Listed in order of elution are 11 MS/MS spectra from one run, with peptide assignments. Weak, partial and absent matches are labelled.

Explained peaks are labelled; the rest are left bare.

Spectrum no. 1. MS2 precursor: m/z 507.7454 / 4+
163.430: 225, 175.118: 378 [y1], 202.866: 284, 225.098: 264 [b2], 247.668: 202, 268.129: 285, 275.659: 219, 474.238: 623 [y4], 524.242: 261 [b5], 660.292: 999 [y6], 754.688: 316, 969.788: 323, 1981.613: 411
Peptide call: HSIADKSDPSTTKGESPDR [highly likely, 90%]
Elemental formula: C82H134N26O34 | Calculated mass: 2026.9556 Da | Intensity explained: 53% | Protein: Glycolipid 2-alpha-mannosyltransferase 1 (MMYC01_203941, A0A175WAZ3) | Organism: Madurella mycetomatis | Precursor neutral mass: 2026.952 Da | Stretches of unproven order: H1-S2, I3-D5, K6-K13, G14-E15, S16-D18

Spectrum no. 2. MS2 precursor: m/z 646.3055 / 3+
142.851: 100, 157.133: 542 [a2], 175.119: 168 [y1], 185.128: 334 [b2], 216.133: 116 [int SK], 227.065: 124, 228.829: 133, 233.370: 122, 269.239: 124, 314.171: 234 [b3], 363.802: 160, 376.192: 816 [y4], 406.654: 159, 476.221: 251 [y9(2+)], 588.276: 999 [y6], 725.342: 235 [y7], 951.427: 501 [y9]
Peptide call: AIEASKEDAAPEHPDGGSR [highly likely, 90%]
Elemental formula: C79H125N25O32 | Calculated mass: 1935.8922 Da | Intensity explained: 82% | Protein: Histone deacetylase complex subunit cti6 (MMYC01_202095, A0A175WB86) | Organism: Madurella mycetomatis | Precursor neutral mass: 1935.895 Da | Stretches of unproven order: A1-I2, A4-A10, P11-E12, P14-D15, G16-S18

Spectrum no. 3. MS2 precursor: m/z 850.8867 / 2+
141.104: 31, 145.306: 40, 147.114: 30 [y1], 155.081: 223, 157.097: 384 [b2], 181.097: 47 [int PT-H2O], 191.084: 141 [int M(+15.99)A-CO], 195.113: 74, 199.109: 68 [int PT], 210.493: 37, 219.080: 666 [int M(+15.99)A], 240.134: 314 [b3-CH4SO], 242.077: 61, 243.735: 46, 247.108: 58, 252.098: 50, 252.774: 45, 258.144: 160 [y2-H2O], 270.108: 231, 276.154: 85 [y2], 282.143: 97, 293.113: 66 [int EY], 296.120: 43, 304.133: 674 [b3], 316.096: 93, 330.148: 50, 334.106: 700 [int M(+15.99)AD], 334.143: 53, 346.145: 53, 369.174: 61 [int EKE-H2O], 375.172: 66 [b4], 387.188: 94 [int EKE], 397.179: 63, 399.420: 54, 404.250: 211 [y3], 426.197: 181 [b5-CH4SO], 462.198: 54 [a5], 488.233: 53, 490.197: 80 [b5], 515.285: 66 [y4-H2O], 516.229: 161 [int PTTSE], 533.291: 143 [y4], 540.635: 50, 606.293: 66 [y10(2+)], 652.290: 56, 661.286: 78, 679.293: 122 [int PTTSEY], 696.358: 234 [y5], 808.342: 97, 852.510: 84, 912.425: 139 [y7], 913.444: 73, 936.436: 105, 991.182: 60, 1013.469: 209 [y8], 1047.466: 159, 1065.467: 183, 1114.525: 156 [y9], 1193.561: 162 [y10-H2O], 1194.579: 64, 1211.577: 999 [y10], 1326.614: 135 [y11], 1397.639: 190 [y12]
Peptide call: GVM(+15.99)ADPTTSEYEKEK [almost certain, 99%]
Elemental formula: C71H113N17O29S | Calculated mass: 1699.7611 Da | Intensity explained: 74% | Protein: Heat shock protein 60 (MMYC01_201385, A0A175WCI9) | Organism: Madurella mycetomatis | Precursor neutral mass: 1699.759 Da | Stretches of unproven order: G1-V2, S9-E10

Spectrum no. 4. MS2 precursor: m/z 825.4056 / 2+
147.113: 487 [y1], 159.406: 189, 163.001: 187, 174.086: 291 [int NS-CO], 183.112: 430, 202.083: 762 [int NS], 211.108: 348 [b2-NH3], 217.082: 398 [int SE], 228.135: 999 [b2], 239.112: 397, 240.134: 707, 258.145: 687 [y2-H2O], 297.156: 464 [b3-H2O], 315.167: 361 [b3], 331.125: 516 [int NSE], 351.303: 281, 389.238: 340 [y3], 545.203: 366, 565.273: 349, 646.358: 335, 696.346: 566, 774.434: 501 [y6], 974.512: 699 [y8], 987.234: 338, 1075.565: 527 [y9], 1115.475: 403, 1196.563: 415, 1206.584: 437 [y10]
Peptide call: INSEMTAEKEQIEK [almost certain, 99%]
Elemental formula: C68H116N18O27S | Calculated mass: 1648.7978 Da | Intensity explained: 61% | Protein: arginine--tRNA ligase (MMYC01_201826, A0A175WFY8) | Organism: Madurella mycetomatis | Precursor neutral mass: 1648.797 Da | Stretches of unproven order: I1-N2, A7-E8, K9-Q11, I12-E13

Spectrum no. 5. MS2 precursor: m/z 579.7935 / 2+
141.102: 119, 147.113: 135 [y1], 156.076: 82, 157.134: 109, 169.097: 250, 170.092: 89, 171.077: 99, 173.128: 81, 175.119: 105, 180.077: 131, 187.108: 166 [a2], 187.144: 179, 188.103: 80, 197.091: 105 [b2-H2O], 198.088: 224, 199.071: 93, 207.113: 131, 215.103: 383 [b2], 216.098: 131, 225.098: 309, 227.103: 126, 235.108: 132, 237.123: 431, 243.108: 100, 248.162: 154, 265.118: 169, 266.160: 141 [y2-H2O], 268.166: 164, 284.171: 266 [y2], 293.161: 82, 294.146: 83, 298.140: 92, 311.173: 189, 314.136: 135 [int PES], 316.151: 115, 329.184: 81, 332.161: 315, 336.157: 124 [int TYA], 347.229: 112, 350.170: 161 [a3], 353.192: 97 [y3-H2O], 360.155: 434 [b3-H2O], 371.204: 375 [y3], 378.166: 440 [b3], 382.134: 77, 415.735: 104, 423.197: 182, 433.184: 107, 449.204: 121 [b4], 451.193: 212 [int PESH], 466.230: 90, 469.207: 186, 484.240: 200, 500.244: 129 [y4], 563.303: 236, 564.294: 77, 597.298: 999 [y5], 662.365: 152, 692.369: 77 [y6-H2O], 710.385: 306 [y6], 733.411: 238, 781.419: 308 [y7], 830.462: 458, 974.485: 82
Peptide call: (+42.01)-ATYALPESHK [almost certain, 99%]
Elemental formula: C52H79N13O17 | Calculated mass: 1157.5717 Da | Intensity explained: 43% | Protein: Serine hydroxymethyltransferase (MMYC01_205731, A0A175W0X3) | Organism: Madurella mycetomatis | Precursor neutral mass: 1157.572 Da | Stretches of unproven order: A1-T2
Further peaks fit a co-eluting peptide: QSLPAVSEVTK (2+), giving 216.098 b2, 248.162 y2, 329.184 b3, 347.229 y3, 563.303 y5, 733.411 y7, 830.462 y8

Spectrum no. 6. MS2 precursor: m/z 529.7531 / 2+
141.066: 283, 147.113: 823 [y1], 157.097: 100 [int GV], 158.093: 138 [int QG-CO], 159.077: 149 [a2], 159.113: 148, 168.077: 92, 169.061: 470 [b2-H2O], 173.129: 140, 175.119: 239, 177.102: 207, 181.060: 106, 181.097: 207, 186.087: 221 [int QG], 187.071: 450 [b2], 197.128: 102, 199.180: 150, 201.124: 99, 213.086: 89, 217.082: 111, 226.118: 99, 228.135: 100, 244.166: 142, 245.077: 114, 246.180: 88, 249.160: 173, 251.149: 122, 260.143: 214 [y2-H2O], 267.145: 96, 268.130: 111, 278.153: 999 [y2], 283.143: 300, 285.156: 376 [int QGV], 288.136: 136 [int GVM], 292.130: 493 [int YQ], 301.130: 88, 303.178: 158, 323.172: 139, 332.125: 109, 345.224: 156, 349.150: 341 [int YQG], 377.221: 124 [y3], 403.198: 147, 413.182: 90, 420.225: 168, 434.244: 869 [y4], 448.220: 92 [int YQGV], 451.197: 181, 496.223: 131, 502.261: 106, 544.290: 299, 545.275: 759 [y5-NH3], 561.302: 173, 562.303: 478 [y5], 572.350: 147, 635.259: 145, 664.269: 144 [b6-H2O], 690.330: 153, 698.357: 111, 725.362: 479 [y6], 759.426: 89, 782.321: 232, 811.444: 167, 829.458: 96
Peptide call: EGFYQGVMK [almost certain, 99%]
Elemental formula: C48H71N11O14S | Calculated mass: 1057.4903 Da | Intensity explained: 55% | Protein: leucine--tRNA ligase (MMYC01_202298, A0A175W8V1) | Organism: Madurella mycetomatis | Precursor neutral mass: 1057.492 Da | Stretches of unproven order: E1-G2

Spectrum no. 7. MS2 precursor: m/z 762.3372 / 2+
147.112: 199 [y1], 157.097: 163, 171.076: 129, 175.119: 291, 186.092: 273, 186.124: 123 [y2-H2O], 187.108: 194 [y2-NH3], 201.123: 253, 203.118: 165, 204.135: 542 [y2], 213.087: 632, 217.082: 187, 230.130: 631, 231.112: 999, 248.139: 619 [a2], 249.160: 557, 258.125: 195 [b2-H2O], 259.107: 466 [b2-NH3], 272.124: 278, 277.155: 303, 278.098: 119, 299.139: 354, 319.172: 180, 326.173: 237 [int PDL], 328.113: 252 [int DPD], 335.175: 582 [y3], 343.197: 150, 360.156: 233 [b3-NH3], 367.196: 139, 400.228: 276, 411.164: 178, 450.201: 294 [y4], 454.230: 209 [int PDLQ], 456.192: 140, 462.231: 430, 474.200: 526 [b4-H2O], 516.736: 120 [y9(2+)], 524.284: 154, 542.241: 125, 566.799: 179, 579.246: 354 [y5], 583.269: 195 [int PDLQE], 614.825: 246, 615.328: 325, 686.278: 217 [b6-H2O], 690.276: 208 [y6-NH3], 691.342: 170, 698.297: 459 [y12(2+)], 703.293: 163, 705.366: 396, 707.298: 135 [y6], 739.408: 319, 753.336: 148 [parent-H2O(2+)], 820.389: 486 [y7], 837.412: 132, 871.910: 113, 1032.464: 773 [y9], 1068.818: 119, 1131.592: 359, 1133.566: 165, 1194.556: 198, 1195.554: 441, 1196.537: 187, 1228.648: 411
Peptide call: QFTDPDLQEDMGK [almost certain, 99%]
Elemental formula: C64H98N16O25S | Calculated mass: 1522.6610 Da | Intensity explained: 41% | Protein: V-type proton ATPase subunit H (MMYC01_203017, A0A175W7I3) | Organism: Madurella mycetomatis | Precursor neutral mass: 1522.660 Da | Stretches of unproven order: F2-D4, P5-D6

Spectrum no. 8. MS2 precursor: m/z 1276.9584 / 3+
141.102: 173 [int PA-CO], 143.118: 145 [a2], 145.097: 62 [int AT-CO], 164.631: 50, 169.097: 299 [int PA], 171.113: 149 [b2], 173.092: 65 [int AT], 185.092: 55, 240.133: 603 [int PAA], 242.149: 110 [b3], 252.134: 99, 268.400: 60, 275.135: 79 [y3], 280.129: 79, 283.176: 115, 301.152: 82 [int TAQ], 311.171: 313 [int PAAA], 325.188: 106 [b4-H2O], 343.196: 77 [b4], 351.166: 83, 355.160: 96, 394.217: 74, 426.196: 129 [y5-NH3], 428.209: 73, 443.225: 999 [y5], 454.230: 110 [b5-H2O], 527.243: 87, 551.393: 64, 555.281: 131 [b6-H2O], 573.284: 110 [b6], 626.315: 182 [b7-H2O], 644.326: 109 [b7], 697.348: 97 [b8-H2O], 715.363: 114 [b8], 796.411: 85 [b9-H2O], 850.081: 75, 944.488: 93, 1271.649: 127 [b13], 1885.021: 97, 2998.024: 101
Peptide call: AVATETAAVEEKAEEGKAGSLDDQPATTTTITAQPAAAN [about even, 60%]; else other [about even, 40%]
Precursor neutral mass: 3827.853 Da

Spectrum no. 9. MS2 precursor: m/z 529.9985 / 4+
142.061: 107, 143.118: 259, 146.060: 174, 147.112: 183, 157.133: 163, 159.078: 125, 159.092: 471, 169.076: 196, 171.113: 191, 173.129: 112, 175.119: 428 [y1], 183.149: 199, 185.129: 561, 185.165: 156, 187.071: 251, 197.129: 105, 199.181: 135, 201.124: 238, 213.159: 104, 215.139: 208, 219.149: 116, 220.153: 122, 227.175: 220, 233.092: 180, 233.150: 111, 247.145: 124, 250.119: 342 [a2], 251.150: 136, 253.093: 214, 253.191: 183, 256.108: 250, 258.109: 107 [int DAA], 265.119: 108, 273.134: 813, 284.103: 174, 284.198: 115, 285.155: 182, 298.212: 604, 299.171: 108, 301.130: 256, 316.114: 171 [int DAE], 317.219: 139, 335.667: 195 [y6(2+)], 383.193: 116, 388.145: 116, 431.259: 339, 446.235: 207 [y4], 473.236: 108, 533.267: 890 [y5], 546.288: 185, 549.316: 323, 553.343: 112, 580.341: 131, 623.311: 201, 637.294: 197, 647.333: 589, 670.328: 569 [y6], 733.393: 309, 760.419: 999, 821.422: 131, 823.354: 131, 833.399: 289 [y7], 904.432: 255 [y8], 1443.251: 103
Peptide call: NYDAALHDAELAYHSAAER [highly likely, 90%]
Elemental formula: C91H133N27O32 | Calculated mass: 2115.9610 Da | Intensity explained: 22% | Protein: Protein SGT1 A (MMYC01_204879, A0A175W2N7) | Organism: Madurella mycetomatis | Precursor neutral mass: 2115.965 Da | Stretches of unproven order: N1-L11, A16-E18
Further peaks fit a co-eluting peptide: NWLTDNGLK (2+), giving 147.112 y1, 301.130 b2, 317.219 y3, 431.259 y4, 546.288 y5, 647.333 y6, 760.419 y7

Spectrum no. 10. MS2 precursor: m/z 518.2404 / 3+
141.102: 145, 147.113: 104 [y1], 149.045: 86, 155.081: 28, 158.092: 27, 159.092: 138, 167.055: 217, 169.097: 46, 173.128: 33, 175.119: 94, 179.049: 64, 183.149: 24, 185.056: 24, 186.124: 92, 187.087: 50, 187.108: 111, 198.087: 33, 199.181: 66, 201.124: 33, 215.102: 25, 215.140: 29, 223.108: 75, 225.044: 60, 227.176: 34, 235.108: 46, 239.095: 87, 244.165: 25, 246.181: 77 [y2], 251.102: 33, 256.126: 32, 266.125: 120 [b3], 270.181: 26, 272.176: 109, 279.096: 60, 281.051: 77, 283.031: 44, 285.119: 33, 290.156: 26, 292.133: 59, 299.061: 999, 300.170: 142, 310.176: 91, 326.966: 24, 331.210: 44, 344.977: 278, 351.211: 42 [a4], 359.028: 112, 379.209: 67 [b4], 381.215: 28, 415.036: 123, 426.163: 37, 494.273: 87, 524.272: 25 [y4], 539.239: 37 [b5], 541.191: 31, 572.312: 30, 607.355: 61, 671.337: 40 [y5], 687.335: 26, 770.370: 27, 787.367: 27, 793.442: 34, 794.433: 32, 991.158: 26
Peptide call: AGHLC(+57.02)IDDFYDVK [highly likely, 90%]
Elemental formula: C69H101N17O22S | Calculated mass: 1551.7028 Da | Intensity explained: 10% | Protein: Flavin-containing monooxygenase 1 (MMYC01_208184, A0A175VUK8) | Organism: Madurella mycetomatis | Precursor neutral mass: 1551.699 Da | Stretches of unproven order: A1-H3, I6-D8, Y10-D11

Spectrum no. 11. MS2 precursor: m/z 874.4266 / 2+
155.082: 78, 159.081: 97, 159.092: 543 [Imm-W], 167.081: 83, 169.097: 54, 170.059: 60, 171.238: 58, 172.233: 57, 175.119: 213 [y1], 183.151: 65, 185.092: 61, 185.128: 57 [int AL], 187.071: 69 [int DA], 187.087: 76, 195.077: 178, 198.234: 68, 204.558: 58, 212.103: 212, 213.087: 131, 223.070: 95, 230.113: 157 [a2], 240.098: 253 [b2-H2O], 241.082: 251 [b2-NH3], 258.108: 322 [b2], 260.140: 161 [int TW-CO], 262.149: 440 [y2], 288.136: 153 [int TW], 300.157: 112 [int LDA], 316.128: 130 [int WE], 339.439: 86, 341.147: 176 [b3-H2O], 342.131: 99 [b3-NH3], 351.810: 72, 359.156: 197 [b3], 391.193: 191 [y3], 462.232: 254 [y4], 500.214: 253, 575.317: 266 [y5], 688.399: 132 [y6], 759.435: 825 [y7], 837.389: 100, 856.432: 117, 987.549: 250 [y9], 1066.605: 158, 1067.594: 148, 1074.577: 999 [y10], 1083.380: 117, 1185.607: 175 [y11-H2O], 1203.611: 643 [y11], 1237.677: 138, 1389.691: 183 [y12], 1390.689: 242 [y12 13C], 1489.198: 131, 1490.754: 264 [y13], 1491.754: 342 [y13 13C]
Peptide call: QETWESLDALLAESR [almost certain, 99%]
Elemental formula: C75H118N20O28 | Calculated mass: 1746.8424 Da | Intensity explained: 75% | Protein: Failed axon connections (MMYC01_206376, A0A175W463) | Organism: Madurella mycetomatis | Precursor neutral mass: 1746.839 Da | Stretches of unproven order: Q1-E2, L7-D8

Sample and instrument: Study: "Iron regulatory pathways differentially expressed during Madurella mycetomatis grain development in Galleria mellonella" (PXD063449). Sample from Madurella mycetomatis. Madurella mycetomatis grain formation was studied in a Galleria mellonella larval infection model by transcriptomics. Experimental condition: strain: MM55; material: mycelia; treatment: iron limitation; time: 7 days; medium: iron-deplete yeast nitrogen base with glucose and glutamine, pH 6.5; extract: SDS lysate, FASP tryptic digest. Proteins were cut into peptides with trypsin. The instrument in this experiment was Q Exactive; ions were fragmented by HCD.